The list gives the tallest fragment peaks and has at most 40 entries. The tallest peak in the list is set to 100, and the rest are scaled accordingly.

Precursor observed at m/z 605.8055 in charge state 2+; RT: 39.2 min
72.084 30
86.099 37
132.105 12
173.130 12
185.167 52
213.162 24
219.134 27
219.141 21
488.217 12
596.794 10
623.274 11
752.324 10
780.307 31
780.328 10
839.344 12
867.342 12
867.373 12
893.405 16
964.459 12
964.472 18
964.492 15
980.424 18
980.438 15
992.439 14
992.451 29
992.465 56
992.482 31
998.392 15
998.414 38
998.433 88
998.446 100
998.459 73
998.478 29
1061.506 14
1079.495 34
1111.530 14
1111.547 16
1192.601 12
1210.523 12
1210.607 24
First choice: VLSERDYESL
Match probability: 90%
Could also be: -
PTMs: none | Chemical formula: C52H83N13O20 | Calculated monoisotopic mass: 1209.5877 Da | Error: +7.2 ppm | Share of listed intensity explained: 42% | Bonds covered: 4 of 9 | Protein: DnaJ homolog subfamily C member 17 (DNAJC17, Q9NVM6) | Location: 267-276 | Neutral mass: 1209.596 Da
Peak assignments: [(219.134, "y2"), (998.446, "y8"), (1111.530, "y9"), (213.162, "b2"), (992.465, "b8"), (1079.495, "b9"), (893.405, "y7-H2O"), (980.438, "y8-H2O"), (488.217, "b8-NH3^2"), (1061.506, "b9-H2O"), (185.167, "a2"), (964.472, "a8"), (596.794, "parent-H2O^2"), (86.099, "L/I immonium")]

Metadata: The sample derives from Homo sapiens. The sample: strain: LCL 721.220; material: B-lymphoblast cell line; genotype: HLA-B*44:05 with tapasin; extract: MHC class I immunoaffinity purified peptides, acid eluted; fraction: 4. The analysis was done without digesting the sample with a protease. Measurements were performed with TripleTOF 5600 as the instrument.